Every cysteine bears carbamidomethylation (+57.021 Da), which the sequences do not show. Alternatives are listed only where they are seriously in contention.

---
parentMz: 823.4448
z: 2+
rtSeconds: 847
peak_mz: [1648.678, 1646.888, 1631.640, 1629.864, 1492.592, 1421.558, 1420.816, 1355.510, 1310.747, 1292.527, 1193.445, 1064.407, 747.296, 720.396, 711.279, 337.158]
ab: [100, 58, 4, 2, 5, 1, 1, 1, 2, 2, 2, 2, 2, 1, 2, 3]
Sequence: AHQPAAQIQTATIPAK
Assignment confidence: 60%
Precursor neutral mass: 1644.875 Da
Interpreted peaks: 337.158: b3

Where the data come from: Species sampled: Periconia digitata. Sample details: strain: Y3 (CNCM I-4278); material: mycelium. Peptides were generated by digestion with trypsin. The experiment used timsTOF Pro as its mass spectrometer.